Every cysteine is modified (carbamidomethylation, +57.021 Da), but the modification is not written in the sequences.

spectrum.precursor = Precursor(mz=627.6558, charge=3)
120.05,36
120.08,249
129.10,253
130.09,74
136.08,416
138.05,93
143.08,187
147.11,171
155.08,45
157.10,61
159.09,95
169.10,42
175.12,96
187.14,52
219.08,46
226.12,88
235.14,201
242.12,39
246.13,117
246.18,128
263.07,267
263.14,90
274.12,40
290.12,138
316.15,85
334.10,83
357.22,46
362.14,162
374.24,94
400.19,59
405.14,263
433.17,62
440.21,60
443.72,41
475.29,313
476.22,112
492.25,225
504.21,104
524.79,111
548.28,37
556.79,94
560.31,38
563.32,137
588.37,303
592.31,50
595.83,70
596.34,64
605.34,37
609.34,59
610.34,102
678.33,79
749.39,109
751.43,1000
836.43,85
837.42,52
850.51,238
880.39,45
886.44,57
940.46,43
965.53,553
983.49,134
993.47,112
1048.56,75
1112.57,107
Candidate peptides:
  SPGVLKDGQYSWSSTLR - high, 90%
Modifications: none
Elemental formula: C83H129N23O27
Calculated mass: 1879.9428 Da
Bonds covered: 5 of 16
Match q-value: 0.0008
Protein's organism: Dicentrarchus labrax
Neutral mass: 1879.946 Da
Residues the ladder does not order: S1-G3, V4-Y10, S13-L16
Peak identities:
m/z 136.08: Y immonium
m/z 157.10: a2
m/z 159.09: W immonium
m/z 175.12: y1
m/z 242.12: b3
m/z 563.32: y5
m/z 749.39: y6
m/z 836.43: y7
Likely co-fragmented peptide: AAM[+15.9949]DVYLTQVK (2+), giving b2 143.08, y1 147.11, y2 246.18, b3 290.12, y3 374.24, y4 475.29, b5 504.21, y5 588.37, y6 751.43, y7 850.51, y8 965.53, y9 1112.57

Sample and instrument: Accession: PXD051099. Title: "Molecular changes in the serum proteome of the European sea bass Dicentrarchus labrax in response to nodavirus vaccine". The sample was sourced from Dicentrarchus labrax. Conditions of this sample: material: blood serum. The proteins were cleaved with trypsin. Instrument | Orbitrap Exploris 480.